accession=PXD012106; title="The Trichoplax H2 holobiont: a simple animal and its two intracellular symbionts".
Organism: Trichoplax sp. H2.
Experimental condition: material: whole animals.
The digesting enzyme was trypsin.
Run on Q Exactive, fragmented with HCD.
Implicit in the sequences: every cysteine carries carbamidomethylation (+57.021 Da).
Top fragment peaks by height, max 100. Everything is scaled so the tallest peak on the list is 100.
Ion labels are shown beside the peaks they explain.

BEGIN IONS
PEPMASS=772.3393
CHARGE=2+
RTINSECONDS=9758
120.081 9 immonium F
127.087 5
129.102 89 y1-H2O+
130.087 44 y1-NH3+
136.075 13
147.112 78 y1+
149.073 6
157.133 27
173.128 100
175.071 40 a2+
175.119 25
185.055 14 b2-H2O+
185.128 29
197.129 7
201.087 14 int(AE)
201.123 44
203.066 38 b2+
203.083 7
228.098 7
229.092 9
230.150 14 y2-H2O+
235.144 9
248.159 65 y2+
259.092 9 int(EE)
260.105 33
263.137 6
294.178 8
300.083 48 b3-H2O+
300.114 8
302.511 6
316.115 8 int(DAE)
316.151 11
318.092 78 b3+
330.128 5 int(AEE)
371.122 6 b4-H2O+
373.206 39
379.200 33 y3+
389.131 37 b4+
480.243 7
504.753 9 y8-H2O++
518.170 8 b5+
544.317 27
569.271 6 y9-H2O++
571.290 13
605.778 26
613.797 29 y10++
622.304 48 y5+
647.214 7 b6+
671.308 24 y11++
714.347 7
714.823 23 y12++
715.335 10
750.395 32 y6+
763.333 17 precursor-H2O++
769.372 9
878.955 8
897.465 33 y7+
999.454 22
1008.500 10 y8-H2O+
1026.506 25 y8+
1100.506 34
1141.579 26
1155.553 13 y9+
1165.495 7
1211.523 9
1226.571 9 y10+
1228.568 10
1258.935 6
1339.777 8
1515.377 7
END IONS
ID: DSDAEEFKGWMTK (confidence 0.99)
Modified residues: none
Elemental formula: C67H98N16O24S
Mass error: -1.3 ppm
Matched intensity: 59%
Protein match: Protein disulfide-isomerase (TRIADDRAFT_52862, B3RMN2)
Protein positions: 190-202
Residues whose order the peaks leave open: G9-W10